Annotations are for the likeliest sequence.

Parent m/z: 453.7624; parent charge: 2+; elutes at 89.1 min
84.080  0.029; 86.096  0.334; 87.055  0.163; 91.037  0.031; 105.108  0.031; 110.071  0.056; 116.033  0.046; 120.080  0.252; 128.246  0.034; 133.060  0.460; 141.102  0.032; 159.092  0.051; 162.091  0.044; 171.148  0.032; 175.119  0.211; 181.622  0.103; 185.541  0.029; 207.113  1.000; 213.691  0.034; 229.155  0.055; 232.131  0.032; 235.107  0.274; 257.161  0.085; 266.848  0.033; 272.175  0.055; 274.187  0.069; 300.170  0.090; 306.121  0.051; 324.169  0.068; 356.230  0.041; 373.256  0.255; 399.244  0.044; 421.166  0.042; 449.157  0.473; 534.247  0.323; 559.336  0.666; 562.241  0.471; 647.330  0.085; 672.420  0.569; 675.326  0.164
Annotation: y1 +R at 175.12 | y2 +V at 274.19 | y3 +V at 373.26 | y4 +W at 559.34 | y5 +I at 672.42 | b2 +SF at 235.11 | y2-NH3 at 257.16 | y3-NH3 at 356.23 | a2 at 207.11 | int. IW-CO at 272.18 | int. IW at 300.17 | imm(L/I) at 86.10 | imm(F) at 120.08 | imm(W) at 159.09
Peptide call: SFIWVVR (prob. 0.70); else SFLWVVR (prob. 0.30)
Observed mass: 905.510 Da

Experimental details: Sample: Arabidopsis thaliana. Sample conditions: genotype: DCS2 overexpression (YFP tag); treatment: immunoprecipitation bait DCS2 (YFP tag). Peptides were generated by digestion with trypsin. Acquisition: HCD on Orbitrap Fusion.